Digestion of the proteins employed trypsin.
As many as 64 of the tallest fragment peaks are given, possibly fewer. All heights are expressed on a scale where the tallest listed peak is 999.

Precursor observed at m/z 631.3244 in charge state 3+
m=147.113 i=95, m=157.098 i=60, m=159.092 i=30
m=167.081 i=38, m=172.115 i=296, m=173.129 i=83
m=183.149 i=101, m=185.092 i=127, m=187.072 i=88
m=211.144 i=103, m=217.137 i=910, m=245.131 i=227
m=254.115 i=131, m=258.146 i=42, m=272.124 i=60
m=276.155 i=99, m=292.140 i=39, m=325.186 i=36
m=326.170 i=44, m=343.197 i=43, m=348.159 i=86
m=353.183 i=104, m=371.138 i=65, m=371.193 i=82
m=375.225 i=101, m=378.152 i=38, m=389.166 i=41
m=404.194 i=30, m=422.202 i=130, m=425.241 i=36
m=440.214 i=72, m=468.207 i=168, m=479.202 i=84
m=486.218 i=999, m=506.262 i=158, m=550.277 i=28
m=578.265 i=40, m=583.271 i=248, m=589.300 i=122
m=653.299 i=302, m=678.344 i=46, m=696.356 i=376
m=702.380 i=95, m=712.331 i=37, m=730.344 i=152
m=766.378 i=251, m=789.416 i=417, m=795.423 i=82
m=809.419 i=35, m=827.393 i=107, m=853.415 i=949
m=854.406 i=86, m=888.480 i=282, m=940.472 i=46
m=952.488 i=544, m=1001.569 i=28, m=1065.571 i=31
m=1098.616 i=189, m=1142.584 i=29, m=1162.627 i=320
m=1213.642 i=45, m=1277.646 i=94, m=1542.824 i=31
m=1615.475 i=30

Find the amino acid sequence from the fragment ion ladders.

With a charge of 3+, the precursor at m/z 631.3244 amounts to 1890.951 Da as a neutral molecule.

y-ion series, C-terminus onward, starting at 19.018 (water plus a proton):
y1 147.113: +128.095 = K
y2 276.155: +129.042 = E
y3 375.225: +99.070 = V
y4 506.262: +131.037 = M
y5 653.299: +147.037 = M(+15.99)
y6 766.378: +113.079 = L/I
y7 853.415: +87.037 = S
y8 952.488: +99.073 = V
y9 1065.571: +113.083 = L/I
y10 1162.627: +97.056 = P
y11 1277.646: +115.019 = D
From: last y ion; to: whole peptide (MH+); difference: 614.31 = a gap of unknown composition

b series from the N-terminal end, starting value H+ (1.007):
b2 245.131: +244.124 = a gap that could be F + P, or L/I + M
b? 730.344: +485.213 = a gap of unknown composition
b? 827.393: +97.049 = P
b? 940.472: +113.079 = L/I

The complement of y 1277.646 lies 370.19 from b 245.131: a gap of unknown composition

Together the steps give <gap 244.124><gap 370.19>DPLVSLM(+15.99)MVEK, with each open stretch written as its mass. I and L are not distinguished.

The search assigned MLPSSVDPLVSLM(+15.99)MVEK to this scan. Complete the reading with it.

244.124: ML, 244.125 by calculation
370.19: PSSV, 370.185 by calculation
The peptide's calculated mass is 1890.950 Da.

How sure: 98%
Matched peaks: 147.113 (y1), 157.098 (internal-PS-CO), 167.081 (internal-PS-H2O), 183.149 (internal-LP-CO), 185.092 (internal-PS), 211.144 (internal-LP), 217.137 (a2), 245.131 (b2), 254.115 (internal-PSS-H2O), 258.146 (y2-H2O), 272.124 (internal-PSS), 276.155 (y2), 326.170 (internal-DPL), 348.159 (internal-SLM(+15.99)), 371.193 (internal-PSSV), 375.225 (y3), 378.152 (internal-M(+15.99)MV), 389.166 (internal-SSVD), 425.241 (internal-VDPL), 479.202 (internal-SLM(+15.99)M), 486.218 (internal-PSSVD), 506.262 (y4), 583.271 (internal-PSSVDP), 589.300 (y5-CH4SO), 653.299 (y5), 702.380 (y6-CH4SO), 712.331 (b7-H2O), 730.344 (b7), 766.378 (y6), 789.416 (y7-CH4SO), 827.393 (b8), 853.415 (y7), 888.480 (y8-CH4SO), 940.472 (b9), 952.488 (y8), 1001.569 (y9-CH4SO), 1065.571 (y9), 1098.616 (y10-CH4SO), 1162.627 (y10), 1213.642 (y11-CH4SO), 1277.646 (y11)